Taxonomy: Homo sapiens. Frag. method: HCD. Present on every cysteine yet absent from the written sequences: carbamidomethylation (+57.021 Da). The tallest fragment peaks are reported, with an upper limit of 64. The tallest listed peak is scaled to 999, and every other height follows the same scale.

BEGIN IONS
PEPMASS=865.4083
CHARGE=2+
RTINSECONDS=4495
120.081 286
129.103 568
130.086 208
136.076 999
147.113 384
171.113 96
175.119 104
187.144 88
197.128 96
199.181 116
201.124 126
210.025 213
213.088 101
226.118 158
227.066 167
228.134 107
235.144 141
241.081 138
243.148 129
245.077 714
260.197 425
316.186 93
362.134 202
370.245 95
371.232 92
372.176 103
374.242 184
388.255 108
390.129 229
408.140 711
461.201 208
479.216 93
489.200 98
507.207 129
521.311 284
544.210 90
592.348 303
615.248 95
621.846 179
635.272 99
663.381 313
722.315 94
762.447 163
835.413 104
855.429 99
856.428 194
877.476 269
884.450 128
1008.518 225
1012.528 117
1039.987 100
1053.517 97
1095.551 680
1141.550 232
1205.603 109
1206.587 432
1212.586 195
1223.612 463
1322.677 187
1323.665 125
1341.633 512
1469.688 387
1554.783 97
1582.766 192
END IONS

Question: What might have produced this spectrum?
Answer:
1. EDYVQSMDVAAFNKI: confident

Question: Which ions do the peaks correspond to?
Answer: 120.081 immonium F, 136.076 immonium Y, 171.113 internal-VA, 227.066 b2-H2O, 228.134 internal-VQ, 245.077 b2, 260.197 y2, 374.242 y3, 390.129 b3-H2O, 408.140 b3, 479.216 a4, 489.200 b4-H2O, 507.207 b4, 521.311 y4, 592.348 y5, 635.272 b5, 663.381 y6, 762.447 y7, 877.476 y8, 1008.518 y9, 1095.551 y10, 1205.603 y11-H2O, 1206.587 y11-NH3, 1223.612 y11, 1322.677 y12, 1582.766 y14-H2O

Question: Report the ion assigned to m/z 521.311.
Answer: The m/z 521.311 peak is y4, meaning the last 4 residues (FNKI), charge 1+.